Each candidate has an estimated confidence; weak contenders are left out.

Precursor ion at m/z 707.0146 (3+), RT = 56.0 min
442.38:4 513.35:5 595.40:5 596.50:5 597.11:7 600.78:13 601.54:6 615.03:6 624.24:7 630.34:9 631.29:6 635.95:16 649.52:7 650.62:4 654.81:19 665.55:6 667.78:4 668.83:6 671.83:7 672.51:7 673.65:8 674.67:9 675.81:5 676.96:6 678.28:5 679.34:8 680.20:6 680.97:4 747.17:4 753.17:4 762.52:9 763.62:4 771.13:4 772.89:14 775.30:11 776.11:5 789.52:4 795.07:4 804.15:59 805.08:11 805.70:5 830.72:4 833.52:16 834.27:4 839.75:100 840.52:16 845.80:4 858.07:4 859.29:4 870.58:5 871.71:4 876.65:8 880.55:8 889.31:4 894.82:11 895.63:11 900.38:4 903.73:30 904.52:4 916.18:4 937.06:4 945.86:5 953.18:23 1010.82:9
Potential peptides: {"VDVQAGGC[Carbamidomethyl]E[Methyl]GKLELNVDSSK": 0.50, "VDVQAGGC[Carbamidomethyl]EGK[Methyl]LELNVDSSK": 0.25, "VDVQAGGC[Carbamidomethyl]EGKLE[Methyl]LNVDSSK": 0.15}
Same sequence; the site is what is uncertain.
Explained peaks, taking the likeliest candidate: 442.38: b_4 | 513.35: b_5 | 635.95: y_18³⁺ | 679.34: b_13²⁺ | 762.52: y_7 | 763.62: y_7+i | 775.30: y_14²⁺ | 804.15: y_15²⁺ | 833.52: b_16-H2O²⁺ | 839.75: y_16²⁺ | 903.73: y_17²⁺ | 953.18: y_18²⁺ | 1010.82: y_19²⁺

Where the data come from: Organism: Bos taurus. Conditions of this sample: material: follicular fluid extracellular vesicles; setting: small antral follicles 3-6 mm; extract: SDS-PAGE 10 bands, in-gel trypsin digest. Cleaved with trypsin. MS used: LTQ Orbitrap Velos. Fragment masses are of low resolution, good to about 0.5 m/z.